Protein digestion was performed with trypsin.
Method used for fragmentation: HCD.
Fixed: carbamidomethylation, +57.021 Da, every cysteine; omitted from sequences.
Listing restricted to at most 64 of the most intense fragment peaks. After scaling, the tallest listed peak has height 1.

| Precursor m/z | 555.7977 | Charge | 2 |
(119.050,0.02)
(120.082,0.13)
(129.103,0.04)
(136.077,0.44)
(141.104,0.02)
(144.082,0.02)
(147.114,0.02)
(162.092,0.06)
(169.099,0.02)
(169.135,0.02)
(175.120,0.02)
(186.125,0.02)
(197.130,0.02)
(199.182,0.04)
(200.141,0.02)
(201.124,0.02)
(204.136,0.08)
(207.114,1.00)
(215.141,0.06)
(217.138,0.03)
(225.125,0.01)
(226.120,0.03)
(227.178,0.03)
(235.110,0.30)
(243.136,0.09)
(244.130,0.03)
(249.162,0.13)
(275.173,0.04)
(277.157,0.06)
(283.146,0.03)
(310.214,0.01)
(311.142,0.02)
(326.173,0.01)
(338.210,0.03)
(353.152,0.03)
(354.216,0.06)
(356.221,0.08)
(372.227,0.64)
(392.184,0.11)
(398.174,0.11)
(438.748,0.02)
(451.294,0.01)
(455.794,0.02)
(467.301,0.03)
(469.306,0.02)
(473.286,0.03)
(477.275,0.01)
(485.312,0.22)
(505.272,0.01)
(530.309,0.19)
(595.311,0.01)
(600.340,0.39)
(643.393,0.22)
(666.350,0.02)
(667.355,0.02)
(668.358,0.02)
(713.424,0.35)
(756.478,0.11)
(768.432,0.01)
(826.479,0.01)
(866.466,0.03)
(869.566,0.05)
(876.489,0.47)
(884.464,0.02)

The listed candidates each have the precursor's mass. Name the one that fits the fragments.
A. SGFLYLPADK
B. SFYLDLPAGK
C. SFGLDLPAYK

The answer is B.

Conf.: 0.99
Explained peaks: {"imm F": 120.082, "y1-H2O+": 129.103, "imm Y": 136.077, "int PA-CO": 141.104, "y1+": 147.114, "int PA": 169.099, "y2-H2O+": 186.125, "y2+": 204.136, "a2+": 207.114, "int PAG": 226.120, "b2+": 235.110, "int YL-CO": 249.162, "y3+": 275.173, "int YL": 277.157, "int FY-CO": 283.146, "int FY": 311.142, "int DLP": 326.173, "y4-H2O+": 354.216, "y4+": 372.227, "int YLD": 392.184, "b3+": 398.174, "y8++": 438.748, "y5+": 485.312, "int YLDL": 505.272, "y6+": 600.340, "y7+": 713.424, "y8+": 876.489}